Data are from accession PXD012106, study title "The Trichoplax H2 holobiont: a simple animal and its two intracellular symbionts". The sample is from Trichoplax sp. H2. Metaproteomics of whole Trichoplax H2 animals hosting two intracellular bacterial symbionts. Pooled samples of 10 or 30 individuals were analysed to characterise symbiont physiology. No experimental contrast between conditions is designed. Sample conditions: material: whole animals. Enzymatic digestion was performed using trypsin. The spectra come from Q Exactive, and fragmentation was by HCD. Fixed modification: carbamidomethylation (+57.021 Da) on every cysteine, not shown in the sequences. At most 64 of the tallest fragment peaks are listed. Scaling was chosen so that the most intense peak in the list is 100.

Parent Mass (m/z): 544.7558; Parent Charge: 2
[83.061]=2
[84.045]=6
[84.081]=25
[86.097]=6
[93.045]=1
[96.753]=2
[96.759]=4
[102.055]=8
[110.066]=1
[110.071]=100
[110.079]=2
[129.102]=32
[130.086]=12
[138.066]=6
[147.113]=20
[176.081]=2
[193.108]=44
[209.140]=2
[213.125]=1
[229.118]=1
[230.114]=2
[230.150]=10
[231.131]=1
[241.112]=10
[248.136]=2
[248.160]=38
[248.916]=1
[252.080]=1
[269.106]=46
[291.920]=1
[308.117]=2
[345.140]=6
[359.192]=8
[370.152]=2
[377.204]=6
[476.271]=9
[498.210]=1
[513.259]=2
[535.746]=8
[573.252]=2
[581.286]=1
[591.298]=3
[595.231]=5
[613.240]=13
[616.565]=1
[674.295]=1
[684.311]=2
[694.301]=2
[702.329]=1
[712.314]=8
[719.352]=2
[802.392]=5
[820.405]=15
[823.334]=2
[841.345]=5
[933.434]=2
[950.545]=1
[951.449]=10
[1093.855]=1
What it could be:
  HMTQDVETK - 0.99
Elemental formula: C44H73N13O17S
Monoisotopic mass: 1087.4968 Da
Mass error: +0.2 ppm
Cleavages seen: 8 of 8
From protein: Tetraspanin (TRIADDRAFT_52140, B3RLV9)
Protein positions: 102-110
Order taken from the database: none
Fragment annotation:
[83.061]=2 (n/a)
[84.045]=6 (imm(E-H2O))
[84.081]=25 (imm(K-NH3))
[86.097]=6 (n/a)
[93.045]=1 (n/a)
[96.753]=2 (n/a)
[96.759]=4 (n/a)
[102.055]=8 (imm(E))
[110.066]=1 (n/a)
[110.071]=100 (imm(H))
[110.079]=2 (n/a)
[129.102]=32 (y1-H2O)
[130.086]=12 (y1-NH3)
[138.066]=6 (n/a)
[147.113]=20 (y1)
[176.081]=2 (n/a)
[193.108]=44 (n/a)
[209.140]=2 (n/a)
[213.125]=1 (n/a)
[229.118]=1 (internal VE)
[230.114]=2 (internal TQ)
[230.150]=10 (y2-H2O)
[231.131]=1 (y2-NH3)
[241.112]=10 (a2)
[248.136]=2 (n/a)
[248.160]=38 (y2)
[248.916]=1 (n/a)
[252.080]=1 (n/a)
[269.106]=46 (b2)
[291.920]=1 (n/a)
[308.117]=2 (n/a)
[345.140]=6 (internal TQD)
[359.192]=8 (y3-H2O)
[370.152]=2 (b3)
[377.204]=6 (y3)
[476.271]=9 (y4)
[498.210]=1 (b4)
[513.259]=2 (n/a)
[535.746]=8 (precursor-H2O^2)
[573.252]=2 (n/a)
[581.286]=1 (n/a)
[591.298]=3 (y5)
[595.231]=5 (b5-H2O)
[613.240]=13 (b5)
[616.565]=1 (n/a)
[674.295]=1 (n/a)
[684.311]=2 (a6)
[694.301]=2 (b6-H2O)
[702.329]=1 (y6-NH3)
[712.314]=8 (b6)
[719.352]=2 (y6)
[802.392]=5 (y7-H2O)
[820.405]=15 (y7)
[823.334]=2 (b7-H2O)
[841.345]=5 (b7)
[933.434]=2 (y8-H2O)
[950.545]=1 (n/a)
[951.449]=10 (y8)
[1093.855]=1 (n/a)